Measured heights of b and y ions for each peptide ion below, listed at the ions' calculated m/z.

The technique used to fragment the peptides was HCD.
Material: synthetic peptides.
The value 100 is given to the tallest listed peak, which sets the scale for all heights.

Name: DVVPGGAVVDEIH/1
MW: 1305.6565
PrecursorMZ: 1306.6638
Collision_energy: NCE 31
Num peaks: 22
156.077 36 y1
215.103 9 b2
269.161 15 y2
314.171 7 b3
398.203 11 y3
411.224 2 b4
513.230 31 y4
525.267 2 b6
596.304 67 b7
612.299 31 y5
695.372 22 b8
711.367 12 y6
782.404 6 y7
794.441 9 b9
839.426 8 y8
896.447 6 y9
909.468 5 b10
993.500 100 y10
1038.510 17 b11
1092.568 11 y11
1151.594 9 b12
1191.637 5 y12

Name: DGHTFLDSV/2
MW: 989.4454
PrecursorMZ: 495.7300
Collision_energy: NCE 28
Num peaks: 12
118.086 65 y1
205.118 95 y2
310.115 28 b3
320.145 9 y3
336.161 4 b6 2+
393.674 8 b7 2+
411.162 41 b4
437.190 11 b8 2+
558.231 65 b5
671.315 77 b6
786.342 100 b7
873.374 57 b8

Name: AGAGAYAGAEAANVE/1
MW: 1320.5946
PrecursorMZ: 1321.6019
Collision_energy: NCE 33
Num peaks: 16
129.066 16 b2
148.060 3 y1
200.103 29 b3
247.129 9 y2
257.124 64 b4
328.162 96 b5
432.209 8 y4
491.225 100 b6
562.262 55 b7
619.283 42 b8
690.321 37 b9
819.363 44 b10
890.400 30 b11
961.437 12 b12
1075.480 5 b13
1174.549 4 b14

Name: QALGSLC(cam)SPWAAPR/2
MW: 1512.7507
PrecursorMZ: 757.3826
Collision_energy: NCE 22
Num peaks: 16
200.103 26 b2
272.172 95 y2
313.187 29 b3
343.209 57 y3
414.246 15 y4
657.835 38 y12 2+
697.378 56 y6
730.355 10 b7
784.410 51 y7
817.387 9 b8
944.441 100 y8
1057.525 48 y9
1144.557 14 y10
1201.578 75 y11
1242.594 15 b12
1314.662 13 y12

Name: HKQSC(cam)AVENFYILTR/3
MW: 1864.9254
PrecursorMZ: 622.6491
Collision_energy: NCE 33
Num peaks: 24
175.119 18 y1
266.161 9 b2
276.167 14 y2
321.145 2 b5 2+
356.663 22 b6 2+
389.251 48 y3
394.220 5 b3
406.198 12 b7 2+
470.719 9 b8 2+
481.252 3 b4
502.335 75 y4
527.740 16 b9 2+
601.275 10 b10 2+
641.282 5 b5
665.398 100 y5
712.320 23 b6
811.388 16 b7
812.466 48 y6
926.509 69 y7
940.431 9 b8
1054.474 9 b9
1055.552 60 y8
1154.620 10 y9
1201.542 2 b10

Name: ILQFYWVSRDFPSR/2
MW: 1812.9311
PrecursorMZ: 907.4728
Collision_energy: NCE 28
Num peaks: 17
175.119 9 y1
355.234 6 b3
359.204 9 y3
502.302 2 b4
506.272 100 y4
575.294 1 y9 2+
621.299 3 y5
656.825 1 y10 2+
665.366 2 b5
730.359 2 y11 2+
777.400 1 y6
794.389 2 y12 2+
864.432 2 y7
950.513 2 b7
1308.674 65 b10
1455.742 5 b11
1639.827 4 b13

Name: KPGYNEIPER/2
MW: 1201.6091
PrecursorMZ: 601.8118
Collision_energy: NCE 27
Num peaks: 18
175.119 22 y1
226.155 19 b2
283.176 1 b3
304.162 1 y2
401.214 21 y3
446.240 4 b4
460.727 1 y7 2+
514.298 14 y4
537.764 100 y9 2+
560.283 2 b5
643.341 6 y5
689.325 6 b6
757.384 11 y6
802.409 10 b7
920.447 6 y7
977.469 27 y8
1028.505 8 b9
1074.521 40 y9

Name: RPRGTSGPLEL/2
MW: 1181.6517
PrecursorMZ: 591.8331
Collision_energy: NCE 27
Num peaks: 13
132.102 8 y1
254.161 16 b2
261.145 2 y2
328.185 2 b6 2+
405.222 3 b8 2+
410.262 4 b3
461.764 13 b9 2+
471.281 2 y4
526.286 100 b10 2+
773.404 3 y8
922.522 3 b9
929.505 16 y9
1026.558 12 y10

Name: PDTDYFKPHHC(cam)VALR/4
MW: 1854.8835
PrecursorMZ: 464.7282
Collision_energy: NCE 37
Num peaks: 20
175.119 39 y1
213.087 36 b2
288.203 8 y2
314.135 17 b3
359.240 34 y3
378.203 56 y6 2+
429.162 46 b4
446.732 48 y7 2+
458.309 38 y4
495.259 54 y8 2+
559.306 11 y9 2+
592.225 10 b5
618.339 100 y5
632.840 7 y10 2+
714.372 8 y11 2+
755.398 89 y6
771.885 4 y12 2+
892.457 18 y7
989.510 44 y8
1117.605 2 y9

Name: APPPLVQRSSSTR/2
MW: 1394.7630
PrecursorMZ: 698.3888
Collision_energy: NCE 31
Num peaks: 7
169.097 64 b2
175.119 41 y1
266.150 12 b3
614.344 100 y11 2+
662.870 73 y12 2+
1130.628 18 y10
1227.680 59 y11

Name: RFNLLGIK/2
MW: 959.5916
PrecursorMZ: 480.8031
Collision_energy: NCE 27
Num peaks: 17
147.113 71 y1
260.197 14 y2
266.156 2 b4 2+
304.177 1 b2
317.218 24 y3
322.698 8 b5 2+
351.208 11 b6 2+
407.750 1 b7 2+
418.220 4 b3
430.302 6 y4
531.304 22 b4
543.386 2 y5
644.388 29 b5
657.429 2 y6
701.409 100 b6
804.498 4 y7
814.493 76 b7

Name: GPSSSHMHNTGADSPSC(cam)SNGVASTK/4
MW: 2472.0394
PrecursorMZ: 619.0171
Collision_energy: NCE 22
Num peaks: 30
147.113 3 y1
248.160 6 y2
335.193 10 y3
338.685 4 y7 2+
382.201 5 y8 2+
406.230 33 y4
456.186 4 b14 3+
462.216 21 y9 2+
488.537 10 b15 3+
505.298 8 y5
517.548 22 b16 3+
518.717 5 b10 2+
554.259 23 y11 2+
562.320 42 y6
570.891 5 b17 3+
582.746 5 b12 2+
599.902 8 b18 3+
640.260 11 b13 2+
656.923 21 b20 3+
676.362 33 y7
683.776 100 b14 2+
684.277 77 b7
763.394 57 y8
775.818 52 b16 2+
776.319 41 b24 3+
855.833 24 b17 2+
899.349 10 b18 2+
923.425 25 y9
984.882 8 b20 2+
1010.457 11 y10

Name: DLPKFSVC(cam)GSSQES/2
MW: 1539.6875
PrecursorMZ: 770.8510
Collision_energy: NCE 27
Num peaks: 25
106.050 11 y1
229.118 25 b2
235.092 13 y2
326.171 4 b3
363.151 12 y3
450.183 7 y4
454.266 3 b4
502.747 4 b9 2+
546.263 5 b10 2+
594.237 7 y6
601.334 8 b5
653.808 3 b12 2+
656.796 100 y12 2+
688.366 8 b6
718.330 26 b13 2+
754.267 21 y7
787.435 16 b7
853.336 5 y8
947.466 13 b8
1004.487 9 b9
1091.519 12 b10
1178.551 12 b11
1215.531 4 y11
1306.610 6 b12
1312.584 12 y12